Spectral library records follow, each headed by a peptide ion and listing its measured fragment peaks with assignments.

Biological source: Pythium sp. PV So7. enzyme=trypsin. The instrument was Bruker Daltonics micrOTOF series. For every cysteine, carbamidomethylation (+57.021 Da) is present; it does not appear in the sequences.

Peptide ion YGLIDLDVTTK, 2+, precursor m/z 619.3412
791.4123/1.00 [y7]
904.5007/0.72 [y8]
1074.5988/0.41 [y10]
914.5855/0.18
334.1752/0.16 [b3]
676.3844/0.14 [y6]
563.3026/0.14 [y5]
1237.6835/0.14
1017.5873/0.13 [y9]
447.2619/0.09 [b4]
1086.6362/0.09
419.2739/0.09
915.5114/0.08
715.3898/0.07
349.2065/0.07 [y3]
685.0986/0.07
1085.5559/0.07
443.2096/0.07 [DLDV internal]
800.9438/0.06
344.1459/0.05 [DLD internal]
844.0524/0.04
590.8499/0.04
526.2623/0.04
591.3234/0.04
426.0866/0.04
847.0059/0.03
832.4592/0.03
358.6983/0.03
775.4340/0.03
802.8564/0.03
921.4785/0.03
711.4233/0.03
627.2915/0.03
448.3933/0.03
726.4032/0.03
562.2891/0.03 [b5]
701.7031/0.03
Confidence: high

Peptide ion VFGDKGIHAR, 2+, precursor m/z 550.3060
1099.6051/1.00 [parent]
853.4620/0.50 [y8]
1000.5430/0.39 [y9]
553.3175/0.16 [y5]
681.4070/0.13 [y6]
864.3082/0.12
383.2197/0.07 [y3]
796.4470/0.06 [y7]
863.0795/0.05
1011.1487/0.05
496.2916/0.04 [y4]
835.4277/0.03
983.5215/0.03 [y9-NH3]
557.9920/0.03
586.7010/0.03
560.3969/0.03
434.1132/0.03
555.1165/0.03
419.1875/0.02 [b4]
541.8040/0.02
532.7864/0.02
341.2148/0.01 [y6^2]
508.2239/0.01
765.6285/0.01
542.2968/0.01
505.2403/0.01
633.3291/0.01
526.5030/0.01
584.9994/0.01
Confidence: high

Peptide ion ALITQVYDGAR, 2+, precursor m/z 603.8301
909.4408/1.00 [y8]
680.3368/0.45 [y6]
808.3939/0.41 [y7]
581.2653/0.38 [y5]
1022.5253/0.29 [y9]
1198.7017/0.11
891.4182/0.08 [y8-H2O]
791.3677/0.06 [y7-NH3]
990.4489/0.05
804.4100/0.05
418.2002/0.05 [y4]
399.2585/0.03 [b4]
626.3831/0.03 [b6]
721.3298/0.03
919.5044/0.03
513.2938/0.03
527.3146/0.03 [b5]
443.2641/0.03
874.3859/0.02
395.6899/0.02 [y7-H2O^2]
303.1687/0.02
594.8275/0.02 [parent-H2O^2]
503.7602/0.02
343.1933/0.02
607.6127/0.02
503.2590/0.02 [y9-NH3^2]
580.2107/0.02
595.3065/0.02 [parent-NH3^2]
381.2483/0.01 [b4-H2O]
990.0302/0.01
560.3019/0.01
325.1876/0.01
404.7009/0.01 [y7^2]
918.7252/0.01
492.2747/0.01
511.7687/0.01 [y9^2]
Confidence: high

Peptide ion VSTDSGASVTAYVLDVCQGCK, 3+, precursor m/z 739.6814
979.4349/1.00 [y8]
866.3478/0.79 [y7]
1139.5261/0.52 [b12]
958.4476/0.39 [b11-H2O]
652.2544/0.36 [y5]
1238.5931/0.35 [b13]
1078.4985/0.33 [y9]
976.4590/0.30 [b11]
751.3224/0.27 [y6]
1241.5684/0.23 [y10]
887.4146/0.13 [b10-H2O]
1121.5155/0.12 [b12-H2O]
905.4222/0.12 [b10]
989.9399/0.11
915.5031/0.10
804.3723/0.08 [b9]
364.1641/0.08 [y3]
492.2256/0.08 [y4]
1571.7534/0.08
705.3210/0.06
1301.5972/0.06
618.2807/0.06 [b7]
940.4452/0.06
1133.6903/0.05
663.3347/0.05
687.2983/0.05 [b8-H2O]
1312.5938/0.04 [y11]
676.3347/0.04
961.4216/0.04 [y8-H2O]
1114.5608/0.04
734.3677/0.04
950.4747/0.04
877.2771/0.04
744.3605/0.03
799.7401/0.03
745.3954/0.03
953.4413/0.03
561.2666/0.03
600.2620/0.03 [b7-H2O]
451.2241/0.03
Confidence: high

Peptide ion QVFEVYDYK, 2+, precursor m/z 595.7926
963.4429/1.00 [y7]
1172.5712/0.78
687.3336/0.53 [y5]
816.3735/0.36 [y6]
588.2658/0.30 [y4]
863.3928/0.22 [b7-H2O]
486.2257/0.17
310.1730/0.12 [y2]
798.3794/0.11
598.3684/0.11
425.1975/0.11 [y3]
1062.5107/0.11 [y8]
786.5644/0.11
489.2295/0.10
959.5111/0.09
513.2276/0.09
358.1790/0.09 [b3-NH3]
807.8207/0.09
598.8602/0.09
494.5652/0.08
585.2888/0.08
604.0843/0.08
491.3031/0.08
376.1813/0.07
859.3921/0.07
563.2593/0.07
473.2298/0.06
591.2999/0.06
654.2729/0.06
504.2578/0.05
720.1584/0.05
661.8796/0.05
788.3559/0.05
530.2338/0.05
647.3321/0.04
833.4653/0.04
484.2475/0.04
661.3476/0.04
774.4250/0.04
732.3721/0.04
Confidence: high